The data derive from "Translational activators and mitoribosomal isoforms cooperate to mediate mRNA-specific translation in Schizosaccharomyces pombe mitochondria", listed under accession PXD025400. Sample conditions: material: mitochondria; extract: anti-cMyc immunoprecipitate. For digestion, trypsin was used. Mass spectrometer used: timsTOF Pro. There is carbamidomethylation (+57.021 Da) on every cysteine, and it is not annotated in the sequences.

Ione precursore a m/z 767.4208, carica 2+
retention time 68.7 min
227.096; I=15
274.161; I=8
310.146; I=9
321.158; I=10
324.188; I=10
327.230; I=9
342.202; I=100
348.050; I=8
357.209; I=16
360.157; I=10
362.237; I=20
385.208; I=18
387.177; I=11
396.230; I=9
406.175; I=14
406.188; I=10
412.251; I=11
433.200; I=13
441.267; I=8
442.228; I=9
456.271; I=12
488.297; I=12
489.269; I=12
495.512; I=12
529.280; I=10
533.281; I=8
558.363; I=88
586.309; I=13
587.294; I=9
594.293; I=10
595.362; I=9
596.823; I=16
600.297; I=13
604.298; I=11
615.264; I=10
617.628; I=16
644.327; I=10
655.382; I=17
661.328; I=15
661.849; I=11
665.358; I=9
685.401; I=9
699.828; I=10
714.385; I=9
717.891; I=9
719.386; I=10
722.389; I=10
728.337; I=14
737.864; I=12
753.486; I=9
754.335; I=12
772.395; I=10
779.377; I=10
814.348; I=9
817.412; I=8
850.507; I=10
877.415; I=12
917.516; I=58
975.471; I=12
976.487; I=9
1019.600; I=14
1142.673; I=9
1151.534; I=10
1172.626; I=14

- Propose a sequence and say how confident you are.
  VIEFQPFDPVSKK
Confidence: almost certain

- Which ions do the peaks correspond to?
  - 324.188: b3-H2O
- 342.202: b3
- 360.157: internal-PFD
- 362.237: y3
- 489.269: b4
- 558.363: y5
- 596.823: y10²⁺
- 600.297: b5-NH3
- 655.382: y6-H2O
- 714.385: b6
- 717.891: y12²⁺
- 917.516: y8
- 976.487: b8

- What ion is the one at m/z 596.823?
  The ion y10²⁺ gives the peak at m/z 596.823; it corresponds to the last 10 residues (FQPFDPVSKK), charge 2+.